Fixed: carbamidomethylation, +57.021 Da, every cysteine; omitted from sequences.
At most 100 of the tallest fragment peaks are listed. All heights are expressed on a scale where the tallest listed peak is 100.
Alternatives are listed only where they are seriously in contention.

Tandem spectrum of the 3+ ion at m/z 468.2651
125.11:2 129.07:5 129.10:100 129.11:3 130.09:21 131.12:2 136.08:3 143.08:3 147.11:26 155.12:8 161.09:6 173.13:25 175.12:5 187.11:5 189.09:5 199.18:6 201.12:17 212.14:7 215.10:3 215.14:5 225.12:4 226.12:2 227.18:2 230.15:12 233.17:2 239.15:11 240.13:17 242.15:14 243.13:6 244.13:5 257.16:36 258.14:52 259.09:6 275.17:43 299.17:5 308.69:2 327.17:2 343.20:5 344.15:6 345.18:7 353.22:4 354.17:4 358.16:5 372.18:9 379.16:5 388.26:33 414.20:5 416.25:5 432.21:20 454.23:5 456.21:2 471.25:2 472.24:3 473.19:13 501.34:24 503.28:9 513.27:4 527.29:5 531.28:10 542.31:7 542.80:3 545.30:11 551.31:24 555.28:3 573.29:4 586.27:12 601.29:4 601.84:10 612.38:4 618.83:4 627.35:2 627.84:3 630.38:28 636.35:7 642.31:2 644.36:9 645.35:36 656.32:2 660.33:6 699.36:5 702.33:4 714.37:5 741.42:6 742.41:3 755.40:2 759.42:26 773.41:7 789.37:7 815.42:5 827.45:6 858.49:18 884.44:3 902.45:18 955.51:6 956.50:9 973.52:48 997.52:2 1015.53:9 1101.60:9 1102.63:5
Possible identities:
1) LSTKDVEELIQK, probability 0.99
Modifications: none | Elemental formula: C61H107N15O22 | Calculated mass: 1401.7715 Da | Matched intensity: 80% | Bonds covered: 11 of 11 | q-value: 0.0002 | Observed mass: 1401.773 Da
Ion assignments: 129.10 = y1-H2O; 130.09 = y1-NH3; 147.11 = y1; 161.09 = int ST-CO; 173.13 = a2; 187.11 = int DV-CO; 189.09 = int ST; 199.18 = int LI-CO; 201.12 = b2; 212.14 = int TK-H2O; 215.10 = int DV; 215.14 = int EL-CO; 225.12 = int EL-H2O; 227.18 = int LI; 230.15 = int TK; 242.15 = int IQ; 243.13 = int EL; 244.13 = int KD; 257.16 = y2-H2O; 258.14 = y2-NH3; 259.09 = int EE; 275.17 = y2; 327.17 = int TKD-H2O; 343.20 = int KDV; 344.15 = int DVE; 345.18 = int TKD; 354.17 = int EEL-H2O; 358.16 = int VEE; 372.18 = int EEL; 388.26 = y3; 432.21 = int STKD; 471.25 = int VEEL; 472.24 = int KDVE; 473.19 = int DVEE; 501.34 = y4; 527.29 = b5-H2O; 542.31 = y9-H2O++; 542.80 = y9-NH3++; 545.30 = b5; 551.31 = y9++; 601.84 = y10++; 612.38 = y5-H2O; 630.38 = y5; 636.35 = y11-H2O++; 644.36 = b6; 645.35 = y11++; 741.42 = y6-H2O; 755.40 = b7-H2O; 759.42 = y6; 773.41 = b7; 858.49 = y7; 884.44 = b8-H2O; 902.45 = b8; 955.51 = y8-H2O; 956.50 = y8-NH3; 973.52 = y8; 997.52 = b9-H2O; 1015.53 = b9

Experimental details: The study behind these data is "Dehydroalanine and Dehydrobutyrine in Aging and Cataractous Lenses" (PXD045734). The material is from Homo sapiens. Conditions of this sample: material: lens fiber cells; extract: urea-insoluble fraction. Digestion of the proteins employed trypsin. Instrument = Q Exactive; fragmentation = HCD.